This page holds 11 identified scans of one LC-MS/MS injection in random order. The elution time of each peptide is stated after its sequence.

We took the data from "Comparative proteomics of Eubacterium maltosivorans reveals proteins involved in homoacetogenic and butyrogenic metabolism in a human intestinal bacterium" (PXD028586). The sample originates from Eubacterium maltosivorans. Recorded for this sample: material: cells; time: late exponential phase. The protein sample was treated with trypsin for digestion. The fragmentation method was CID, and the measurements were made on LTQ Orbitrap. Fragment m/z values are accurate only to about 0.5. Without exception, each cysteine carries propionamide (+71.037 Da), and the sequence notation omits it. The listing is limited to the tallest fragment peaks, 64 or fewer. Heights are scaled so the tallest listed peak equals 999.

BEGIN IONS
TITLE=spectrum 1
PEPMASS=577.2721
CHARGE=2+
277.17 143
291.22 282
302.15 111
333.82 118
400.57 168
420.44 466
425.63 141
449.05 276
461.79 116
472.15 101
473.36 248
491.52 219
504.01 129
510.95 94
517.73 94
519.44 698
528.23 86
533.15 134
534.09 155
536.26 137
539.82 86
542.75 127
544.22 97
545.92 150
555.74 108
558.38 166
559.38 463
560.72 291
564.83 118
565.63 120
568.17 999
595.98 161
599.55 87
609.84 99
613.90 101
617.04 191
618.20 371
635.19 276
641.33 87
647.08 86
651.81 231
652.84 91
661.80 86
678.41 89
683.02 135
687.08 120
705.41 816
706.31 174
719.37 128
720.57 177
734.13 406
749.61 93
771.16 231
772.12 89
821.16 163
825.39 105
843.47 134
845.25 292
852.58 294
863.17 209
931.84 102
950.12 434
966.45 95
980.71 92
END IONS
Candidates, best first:
1. GDEFSVVESGK - firm
Assignments: y3 at 291.22, b3 at 302.15, b4 at 449.05, y5 at 519.44, b5 at 536.26, precursor-H2O²⁺ at 568.17, y6 at 618.20, b6 at 635.19, y7 at 705.41, y7 iso1 at 706.31, b7 at 734.13, b8-H2O at 845.25, b8 at 863.17, b9 at 950.12
Recorded at 42.8 min

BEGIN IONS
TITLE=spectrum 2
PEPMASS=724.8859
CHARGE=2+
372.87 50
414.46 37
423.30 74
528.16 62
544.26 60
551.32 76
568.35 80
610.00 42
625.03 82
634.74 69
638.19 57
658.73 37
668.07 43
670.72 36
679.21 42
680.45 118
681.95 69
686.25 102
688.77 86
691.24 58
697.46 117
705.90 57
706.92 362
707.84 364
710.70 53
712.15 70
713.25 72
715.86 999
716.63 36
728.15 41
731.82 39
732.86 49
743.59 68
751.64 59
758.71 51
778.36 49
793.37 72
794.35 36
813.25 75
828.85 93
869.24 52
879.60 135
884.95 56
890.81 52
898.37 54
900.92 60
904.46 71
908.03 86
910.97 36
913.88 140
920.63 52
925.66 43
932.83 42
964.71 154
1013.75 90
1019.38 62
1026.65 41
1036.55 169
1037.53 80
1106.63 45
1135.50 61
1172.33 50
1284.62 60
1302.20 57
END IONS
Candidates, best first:
1. EALVDQIEKFEK - firm
Assignments: y3 at 423.30, b5 at 528.16, y4 at 551.32, y10²⁺ at 625.03, y5 at 680.45, precursor-H2O²⁺ at 715.86, y6 at 793.37, y6 iso1 at 794.35, b8 at 898.37, y7-NH3 at 904.46, b9 at 1026.65, y8 at 1036.55, y8 iso1 at 1037.53, y9 at 1135.50, b11-H2O at 1284.62
Recorded at 92.7 min

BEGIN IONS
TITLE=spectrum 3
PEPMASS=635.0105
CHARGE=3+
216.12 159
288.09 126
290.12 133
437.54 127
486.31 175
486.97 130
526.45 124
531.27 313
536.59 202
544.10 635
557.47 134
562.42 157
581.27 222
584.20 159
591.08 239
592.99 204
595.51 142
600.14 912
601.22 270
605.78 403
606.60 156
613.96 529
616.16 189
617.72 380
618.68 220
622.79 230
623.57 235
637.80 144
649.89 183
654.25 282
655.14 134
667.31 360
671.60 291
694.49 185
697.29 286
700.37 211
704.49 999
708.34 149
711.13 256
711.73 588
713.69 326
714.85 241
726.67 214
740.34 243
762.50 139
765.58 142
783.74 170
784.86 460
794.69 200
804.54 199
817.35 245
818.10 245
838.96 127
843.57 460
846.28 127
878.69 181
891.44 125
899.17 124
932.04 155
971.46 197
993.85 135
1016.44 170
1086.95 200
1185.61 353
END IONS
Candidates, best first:
1. SKNLLDDGQDIVTPLFK - firm
Assignments: b2 at 216.12, b9²⁺ or y4-H2O at 486.31, y9²⁺ at 531.27, b10²⁺ at 544.10, b11²⁺ or y16-H2O³⁺ at 600.14, y5 at 605.78, y5 iso1 at 606.60, b12²⁺ at 649.89, b6 at 671.60, b13²⁺ at 700.37, y6 at 704.49, b8 at 843.57, b9 at 971.46
Recorded at 109.2 min

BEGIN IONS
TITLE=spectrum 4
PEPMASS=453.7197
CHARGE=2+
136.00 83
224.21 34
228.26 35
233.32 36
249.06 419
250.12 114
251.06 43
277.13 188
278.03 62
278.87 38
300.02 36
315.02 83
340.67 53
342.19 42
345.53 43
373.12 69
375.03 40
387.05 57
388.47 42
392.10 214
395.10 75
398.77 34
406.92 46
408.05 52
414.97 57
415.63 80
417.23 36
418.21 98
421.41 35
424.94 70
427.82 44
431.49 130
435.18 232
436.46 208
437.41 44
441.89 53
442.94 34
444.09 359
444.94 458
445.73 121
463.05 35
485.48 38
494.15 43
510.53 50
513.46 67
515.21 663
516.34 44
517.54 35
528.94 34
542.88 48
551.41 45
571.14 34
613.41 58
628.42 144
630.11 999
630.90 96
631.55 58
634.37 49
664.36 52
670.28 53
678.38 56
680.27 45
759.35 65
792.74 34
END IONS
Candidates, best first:
1. YIDPRNE - good
Assignments: a2 at 249.06, b2 at 277.13, b3 at 392.10, y3 at 418.21, precursor-H2O²⁺ at 444.94, y4 at 515.21, y4 iso1 at 516.34, y5 at 630.11, b6 at 759.35
Recorded at 16.3 min

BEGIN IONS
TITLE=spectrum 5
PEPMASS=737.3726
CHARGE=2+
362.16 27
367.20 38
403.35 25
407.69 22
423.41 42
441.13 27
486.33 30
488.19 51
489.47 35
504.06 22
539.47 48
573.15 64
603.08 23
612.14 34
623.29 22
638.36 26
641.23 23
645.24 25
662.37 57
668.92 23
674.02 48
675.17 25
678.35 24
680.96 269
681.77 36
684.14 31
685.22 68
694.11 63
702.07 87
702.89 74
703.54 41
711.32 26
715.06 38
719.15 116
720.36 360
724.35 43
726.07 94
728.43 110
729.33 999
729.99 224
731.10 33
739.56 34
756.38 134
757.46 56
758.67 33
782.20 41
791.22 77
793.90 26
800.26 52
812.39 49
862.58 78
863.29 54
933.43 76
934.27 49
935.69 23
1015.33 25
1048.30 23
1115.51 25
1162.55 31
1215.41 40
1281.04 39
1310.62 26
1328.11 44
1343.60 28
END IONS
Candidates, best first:
1. LPTNDAAECEVIK - firm
Assignments: y4 at 488.19, b6 at 612.14, y5-NH3 at 645.24, y5 at 662.37, y12²⁺ at 680.96, precursor-H2O²⁺ at 728.43, precursor-NH3²⁺ at 729.33, b8 at 812.39, y8 at 933.43, y8 iso1 at 934.27, b10 at 1115.51, y10 at 1162.55, b12-NH3 at 1310.62, y12-NH3 at 1343.60
Recorded at 44.5 min

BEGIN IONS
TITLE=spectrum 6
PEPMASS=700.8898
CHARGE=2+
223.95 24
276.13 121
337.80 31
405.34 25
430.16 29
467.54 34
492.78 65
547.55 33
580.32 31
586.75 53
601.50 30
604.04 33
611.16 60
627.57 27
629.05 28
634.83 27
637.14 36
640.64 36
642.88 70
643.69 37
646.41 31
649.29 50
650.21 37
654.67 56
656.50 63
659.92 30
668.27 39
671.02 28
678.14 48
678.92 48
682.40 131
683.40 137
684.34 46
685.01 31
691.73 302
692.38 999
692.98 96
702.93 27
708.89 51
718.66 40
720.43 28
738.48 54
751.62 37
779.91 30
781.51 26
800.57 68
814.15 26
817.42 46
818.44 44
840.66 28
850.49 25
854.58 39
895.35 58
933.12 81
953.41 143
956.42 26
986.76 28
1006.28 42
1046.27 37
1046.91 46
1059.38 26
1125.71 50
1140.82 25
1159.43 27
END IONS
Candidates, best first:
1. QILLDDVAKETR - firm
Assignments: y2 at 276.13, y3 at 405.34, precursor-H2O²⁺ at 692.38, b8-H2O at 850.49, b10 at 1125.71
Recorded at 63.4 min

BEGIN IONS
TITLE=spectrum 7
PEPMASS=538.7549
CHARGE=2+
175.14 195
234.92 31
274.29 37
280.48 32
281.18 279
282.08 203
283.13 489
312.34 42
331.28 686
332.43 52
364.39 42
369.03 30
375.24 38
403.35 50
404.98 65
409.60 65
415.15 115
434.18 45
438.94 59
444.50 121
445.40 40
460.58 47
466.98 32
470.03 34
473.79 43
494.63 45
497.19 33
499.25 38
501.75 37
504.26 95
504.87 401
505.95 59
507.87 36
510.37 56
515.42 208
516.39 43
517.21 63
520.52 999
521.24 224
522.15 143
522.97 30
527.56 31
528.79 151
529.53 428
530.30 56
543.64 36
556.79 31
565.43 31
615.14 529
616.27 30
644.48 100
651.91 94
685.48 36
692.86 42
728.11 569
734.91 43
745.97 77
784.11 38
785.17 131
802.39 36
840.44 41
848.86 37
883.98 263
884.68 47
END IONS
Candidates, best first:
1. EECEALGVR - firm
Assignments: y1 at 175.14, y2 at 274.29, y3 at 331.28, b3-H2O at 415.15, y4 at 444.50, y4 iso1 at 445.40, y5 at 515.42, y5 iso1 at 516.39, precursor-H2O²⁺ at 529.53, y6 at 644.48
Recorded at 22.5 min

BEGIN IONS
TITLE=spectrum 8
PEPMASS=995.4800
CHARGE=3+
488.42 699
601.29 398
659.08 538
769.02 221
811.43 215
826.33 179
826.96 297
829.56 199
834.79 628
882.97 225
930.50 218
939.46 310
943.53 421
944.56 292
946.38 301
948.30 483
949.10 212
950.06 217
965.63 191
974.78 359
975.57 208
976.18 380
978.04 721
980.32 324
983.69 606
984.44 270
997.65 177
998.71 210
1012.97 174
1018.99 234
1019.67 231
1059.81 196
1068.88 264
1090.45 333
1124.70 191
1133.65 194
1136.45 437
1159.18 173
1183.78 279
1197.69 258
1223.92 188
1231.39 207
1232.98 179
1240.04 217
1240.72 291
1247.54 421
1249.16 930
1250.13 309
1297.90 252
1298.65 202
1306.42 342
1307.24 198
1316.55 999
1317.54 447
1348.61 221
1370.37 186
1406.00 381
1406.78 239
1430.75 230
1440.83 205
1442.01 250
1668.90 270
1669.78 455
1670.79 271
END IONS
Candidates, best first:
1. MSATTTQQVSNKYNNPEFNDLINQAR - firm
Assignments: y4 at 488.42, y5 at 601.29, y11²⁺ at 659.08, b14-H2O²⁺ at 769.02, y7-H2O at 811.43, y7 at 829.56, b15²⁺ at 834.79, b9-H2O at 930.50, y8 at 943.53, y8 iso1 at 944.56, b9 or b17²⁺ at 948.30, y17²⁺ at 1018.99, y18²⁺ at 1068.88, y9 at 1090.45, b20²⁺ at 1136.45, b22-H2O²⁺ at 1240.04, y21²⁺ at 1247.54, b22²⁺ at 1249.16, y22²⁺ at 1297.90, b23²⁺ at 1306.42, y11 at 1316.55, y11 iso1 at 1317.54, y23²⁺ at 1348.61, b24²⁺ at 1370.37, b25²⁺ at 1406.00, y12 at 1430.75
Recorded at 87.3 min

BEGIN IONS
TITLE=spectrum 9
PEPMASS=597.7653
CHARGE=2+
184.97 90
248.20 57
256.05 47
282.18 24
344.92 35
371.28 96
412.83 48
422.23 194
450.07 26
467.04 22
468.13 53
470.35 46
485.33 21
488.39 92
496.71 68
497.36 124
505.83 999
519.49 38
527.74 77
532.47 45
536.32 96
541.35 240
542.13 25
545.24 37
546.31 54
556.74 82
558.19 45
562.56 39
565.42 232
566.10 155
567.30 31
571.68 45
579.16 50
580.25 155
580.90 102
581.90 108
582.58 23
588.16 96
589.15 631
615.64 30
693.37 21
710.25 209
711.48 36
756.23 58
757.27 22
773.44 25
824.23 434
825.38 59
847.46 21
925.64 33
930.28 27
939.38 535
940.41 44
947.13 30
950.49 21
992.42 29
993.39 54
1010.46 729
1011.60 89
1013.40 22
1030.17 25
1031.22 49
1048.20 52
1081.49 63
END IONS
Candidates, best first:
1. LAADNNCCTK - firm
Assignments: b2 at 184.97, y2 at 248.20, b3 at 256.05, b4 at 371.28, y6²⁺ at 412.83, y3 at 422.23, b5-NH3 at 468.13, y7²⁺ at 470.35, b5 at 485.33, y8²⁺ at 505.83, y9²⁺ at 541.35, y4-NH3 at 579.16, precursor-H2O²⁺ at 589.15, y5-NH3 at 693.37, y5 at 710.25, b7-NH3 at 756.23, b7-NH3 iso1 at 757.27, b7 at 773.44, y6 at 824.23, y6 iso1 at 825.38, b8-NH3 at 930.28, y7 at 939.38, y7 iso1 at 940.41, y8-H2O at 992.42, y8-NH3 at 993.39, y8 at 1010.46, y8 iso1 at 1011.60, y9 at 1081.49
Recorded at 6.7 min

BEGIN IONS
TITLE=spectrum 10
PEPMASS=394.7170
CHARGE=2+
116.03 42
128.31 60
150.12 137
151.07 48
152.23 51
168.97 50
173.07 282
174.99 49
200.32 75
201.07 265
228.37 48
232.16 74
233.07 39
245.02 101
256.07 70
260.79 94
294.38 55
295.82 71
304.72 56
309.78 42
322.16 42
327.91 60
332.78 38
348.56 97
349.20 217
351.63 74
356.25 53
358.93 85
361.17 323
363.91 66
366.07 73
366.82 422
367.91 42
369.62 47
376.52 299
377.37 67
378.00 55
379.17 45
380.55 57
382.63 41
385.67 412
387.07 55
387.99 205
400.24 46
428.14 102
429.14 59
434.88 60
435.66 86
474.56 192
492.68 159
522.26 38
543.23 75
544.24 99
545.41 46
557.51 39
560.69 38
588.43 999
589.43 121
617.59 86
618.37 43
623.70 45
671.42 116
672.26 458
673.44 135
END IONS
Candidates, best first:
1. SLNIEGR - firm
Assignments: a2 at 173.07, y1 at 174.99, b2 at 201.07, y2 at 232.16, y3 at 361.17, precursor-H2O²⁺ at 385.67, b4 at 428.14, y5 at 588.43, y5 iso1 at 589.43
Recorded at 19.2 min

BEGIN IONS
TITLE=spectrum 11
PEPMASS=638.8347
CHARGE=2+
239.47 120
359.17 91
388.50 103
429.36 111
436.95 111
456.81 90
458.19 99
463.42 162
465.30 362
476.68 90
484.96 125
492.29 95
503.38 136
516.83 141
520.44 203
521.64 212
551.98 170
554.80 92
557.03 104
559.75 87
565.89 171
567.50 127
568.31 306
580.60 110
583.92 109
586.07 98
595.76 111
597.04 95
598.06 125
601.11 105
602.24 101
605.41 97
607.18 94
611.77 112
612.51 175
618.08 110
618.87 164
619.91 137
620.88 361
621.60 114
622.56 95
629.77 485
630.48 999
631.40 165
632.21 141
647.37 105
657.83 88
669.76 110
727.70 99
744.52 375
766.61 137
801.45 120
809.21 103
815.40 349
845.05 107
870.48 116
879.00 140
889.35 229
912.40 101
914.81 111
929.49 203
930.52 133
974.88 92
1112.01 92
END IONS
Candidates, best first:
1. SMENALKDGALK - firm
Assignments: y9²⁺ at 465.30, y5 at 503.38, precursor-H2O²⁺ at 629.77, y7 at 744.52, y8 at 815.40, b8 at 889.35, y9 at 929.49, y9 iso1 at 930.52
Recorded at 37.8 min